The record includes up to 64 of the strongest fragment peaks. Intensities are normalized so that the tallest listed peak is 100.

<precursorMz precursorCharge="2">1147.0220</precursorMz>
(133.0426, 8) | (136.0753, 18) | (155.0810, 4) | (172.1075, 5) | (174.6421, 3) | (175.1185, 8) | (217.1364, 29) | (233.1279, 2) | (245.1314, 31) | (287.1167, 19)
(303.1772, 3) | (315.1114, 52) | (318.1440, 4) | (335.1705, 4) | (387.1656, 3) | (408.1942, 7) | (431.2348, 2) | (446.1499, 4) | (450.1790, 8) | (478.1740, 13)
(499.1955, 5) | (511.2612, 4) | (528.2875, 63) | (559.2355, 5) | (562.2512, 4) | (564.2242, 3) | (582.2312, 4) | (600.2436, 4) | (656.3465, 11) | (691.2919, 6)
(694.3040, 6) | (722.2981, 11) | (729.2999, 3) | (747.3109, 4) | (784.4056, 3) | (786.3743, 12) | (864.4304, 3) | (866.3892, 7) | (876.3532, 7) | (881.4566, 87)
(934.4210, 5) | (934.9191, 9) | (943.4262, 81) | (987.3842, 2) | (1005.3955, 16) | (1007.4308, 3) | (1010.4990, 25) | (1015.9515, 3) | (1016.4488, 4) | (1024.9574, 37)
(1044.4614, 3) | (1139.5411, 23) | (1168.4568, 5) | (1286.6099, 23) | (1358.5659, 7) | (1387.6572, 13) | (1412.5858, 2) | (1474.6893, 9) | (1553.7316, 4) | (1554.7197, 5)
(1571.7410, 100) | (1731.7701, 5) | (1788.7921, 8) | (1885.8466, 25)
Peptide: MIYPGC[Carbamidomethyl]PSTFEEPQQPQQR
Confidence in the match: very high
Cleavages seen: 17 of 18 | Neutral mass: 2292.029 Da | Cleavage: one end was not made by the enzyme
Ion assignments:
imm C(cam): 133.0426
imm Y: 136.0753
internal PG: 155.0810
y1: 175.1185
a2: 217.1364
b2: 245.1314
y2: 303.1772
internal PGC[Carbamidomethyl]: 315.1114
internal YPG: 318.1440
b3: 408.1942
y3: 431.2348
internal YPGC[Carbamidomethyl]: 478.1740
internal PGC[Carbamidomethyl]PS: 499.1955
y4-NH3: 511.2612
y4: 528.2875
internal PSTFE: 562.2512
internal PGC[Carbamidomethyl]PST: 600.2436
y5: 656.3465
internal PSTFEE: 691.2919
a6: 694.3040
b6: 722.2981
y6: 784.4056
y13²⁺: 786.3743
y7-NH3: 864.4304
y14²⁺: 866.3892
y7: 881.4566
y16-H2O²⁺: 934.4210
y16-NH3²⁺: 934.9191
y16²⁺: 943.4262
b9: 1007.4308
y8: 1010.4990
y17-H2O²⁺: 1015.9515
y17-NH3²⁺: 1016.4488
y17²⁺: 1024.9574
y9: 1139.5411
y10: 1286.6099
y11: 1387.6572
b12: 1412.5858
y12: 1474.6893
y13-H2O: 1553.7316
y13-NH3: 1554.7197
y13: 1571.7410
y14: 1731.7701
y15: 1788.7921
y16: 1885.8466

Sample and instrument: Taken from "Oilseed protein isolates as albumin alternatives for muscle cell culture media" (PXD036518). Sample conditions: organism: Glycine max; material: soybean protein isolate; extract: alkaline extraction, acid precipitation, soluble at pH 7.2, ultrafiltration 3 kDa. Digested with trypsin. Data were collected with HCD fragmentation on Orbitrap Exploris 480.